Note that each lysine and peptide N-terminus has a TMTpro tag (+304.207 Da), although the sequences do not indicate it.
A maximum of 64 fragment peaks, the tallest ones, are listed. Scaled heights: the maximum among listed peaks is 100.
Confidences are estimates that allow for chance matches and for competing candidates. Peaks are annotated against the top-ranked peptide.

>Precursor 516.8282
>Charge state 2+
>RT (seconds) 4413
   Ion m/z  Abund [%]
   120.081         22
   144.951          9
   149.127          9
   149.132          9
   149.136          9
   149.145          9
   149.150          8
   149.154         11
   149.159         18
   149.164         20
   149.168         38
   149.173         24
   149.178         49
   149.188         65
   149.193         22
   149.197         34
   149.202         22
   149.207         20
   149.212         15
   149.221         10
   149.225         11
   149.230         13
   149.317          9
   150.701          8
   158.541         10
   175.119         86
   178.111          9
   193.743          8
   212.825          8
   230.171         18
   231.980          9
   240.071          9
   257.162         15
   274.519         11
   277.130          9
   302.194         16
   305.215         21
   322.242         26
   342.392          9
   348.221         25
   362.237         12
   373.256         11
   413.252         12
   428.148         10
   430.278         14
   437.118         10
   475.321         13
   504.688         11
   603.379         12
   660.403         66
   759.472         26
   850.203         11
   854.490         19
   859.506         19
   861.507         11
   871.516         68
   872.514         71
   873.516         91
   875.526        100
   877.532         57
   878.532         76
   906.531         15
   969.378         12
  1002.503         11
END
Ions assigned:
175.119,y1 +R
373.256,y3 +VV
430.278,y4 +G
362.237,b1 +G
475.321,b2 +L
603.379,b3 +Q
660.403,b4 +G
759.472,b5 +V
257.162,y2-NH3
413.252,y4-NH3
305.215,intact tag
Candidates:
- GLQGVVR | 0.80
- GIQGVVR | 0.15
Leucine and isoleucine cannot be told apart here.

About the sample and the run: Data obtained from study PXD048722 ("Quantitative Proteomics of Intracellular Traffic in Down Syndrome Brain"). Sampled organism(s): Mus musculus. Experimental condition: strain: Ts65Dn x B6C3F1 offspring; material: cerebral cortex synaptic fraction; extract: Triton-insoluble synaptic fraction. The peptides result from digestion with trypsin. Source instrument: Orbitrap Fusion.